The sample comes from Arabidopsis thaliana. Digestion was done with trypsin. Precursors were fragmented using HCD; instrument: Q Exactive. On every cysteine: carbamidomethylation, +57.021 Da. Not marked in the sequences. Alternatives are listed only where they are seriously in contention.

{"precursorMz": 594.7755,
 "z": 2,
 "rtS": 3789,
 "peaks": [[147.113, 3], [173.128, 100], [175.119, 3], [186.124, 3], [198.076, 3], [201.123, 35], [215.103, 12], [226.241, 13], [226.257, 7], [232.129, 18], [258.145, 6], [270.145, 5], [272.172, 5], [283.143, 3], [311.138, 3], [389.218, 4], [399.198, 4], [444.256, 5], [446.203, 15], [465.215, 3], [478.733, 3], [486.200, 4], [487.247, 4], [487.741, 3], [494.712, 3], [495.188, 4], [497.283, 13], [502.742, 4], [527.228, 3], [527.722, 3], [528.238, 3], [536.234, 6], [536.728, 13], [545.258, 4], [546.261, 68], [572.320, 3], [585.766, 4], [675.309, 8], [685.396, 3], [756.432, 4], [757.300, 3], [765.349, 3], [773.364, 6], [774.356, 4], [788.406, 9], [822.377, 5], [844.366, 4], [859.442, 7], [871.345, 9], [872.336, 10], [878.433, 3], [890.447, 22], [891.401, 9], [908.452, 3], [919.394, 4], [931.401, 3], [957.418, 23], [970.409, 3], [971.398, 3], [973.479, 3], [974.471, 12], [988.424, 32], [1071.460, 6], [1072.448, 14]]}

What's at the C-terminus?
V, that is, valine.

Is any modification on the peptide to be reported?
Yes, namely phosphorylation on S7.

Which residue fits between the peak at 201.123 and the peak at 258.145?
The gap is 57.022, which matches glycine (G), residue mass 57.021.

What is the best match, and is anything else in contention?
1) SLGSFRS[+79.9663]AANV (almost certain)

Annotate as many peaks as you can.
173.128 [a2] | 201.123 [b2] | 988.424 [y9] | 957.418 [b9] | 890.447 [y9-H3PO4] | 232.129 [y2] | 215.103 [y2-NH3] | 788.406 [b8-H3PO4] | 859.442 [b9-H3PO4] | 536.234 [b10^2+] | 1071.460 [b10] | 258.145 [b3] | 844.366 [y7] | 585.766 [p-H2O^2+] | 487.247 [b10-H3PO4^2+] | 486.200 [y9-NH3^2+] | 494.712 [y9^2+] | 971.398 [y9-NH3] | 931.401 [y8] | 970.409 [y9-H2O] | 973.479 [b10-H3PO4] | 527.722 [b10-NH3^2+] | 527.228 [b10-H2O^2+]

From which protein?
Aquaporin PIP2-2 (PIP2-2, P43287), residues 275 to 285; the same sequence is also encoded elsewhere (other genes: 6).